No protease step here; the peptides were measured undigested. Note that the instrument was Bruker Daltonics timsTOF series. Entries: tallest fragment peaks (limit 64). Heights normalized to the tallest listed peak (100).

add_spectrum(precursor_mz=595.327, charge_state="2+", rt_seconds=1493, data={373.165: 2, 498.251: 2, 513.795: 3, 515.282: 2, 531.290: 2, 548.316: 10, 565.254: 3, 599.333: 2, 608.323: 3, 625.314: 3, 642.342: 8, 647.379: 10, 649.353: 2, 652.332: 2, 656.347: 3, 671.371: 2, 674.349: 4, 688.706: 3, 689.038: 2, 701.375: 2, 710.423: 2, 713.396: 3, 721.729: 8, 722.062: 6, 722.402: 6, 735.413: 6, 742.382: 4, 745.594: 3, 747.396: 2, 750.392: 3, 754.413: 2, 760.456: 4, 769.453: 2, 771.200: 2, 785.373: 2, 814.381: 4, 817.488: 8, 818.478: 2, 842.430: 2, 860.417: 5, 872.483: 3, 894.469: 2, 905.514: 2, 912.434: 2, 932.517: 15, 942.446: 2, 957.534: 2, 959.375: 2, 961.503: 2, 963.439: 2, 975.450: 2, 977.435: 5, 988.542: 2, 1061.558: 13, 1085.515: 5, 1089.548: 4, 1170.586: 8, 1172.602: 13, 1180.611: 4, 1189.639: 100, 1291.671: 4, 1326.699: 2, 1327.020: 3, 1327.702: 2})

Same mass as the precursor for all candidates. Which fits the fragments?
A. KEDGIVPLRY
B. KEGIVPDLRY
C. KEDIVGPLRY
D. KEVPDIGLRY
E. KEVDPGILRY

(A)

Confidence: high, 99%
Peak annotations:
* 548.316 = y4
* 647.379 = y5
* 760.456 = y6
* 817.488 = y7
* 932.517 = y8
* 1061.558 = y9
* 531.290 = y9(2+)
* 373.165 = b3
* 642.342 = b6
* 625.314 = b6-NH3
* 1189.639 = parent
* 818.478 = y7 iso1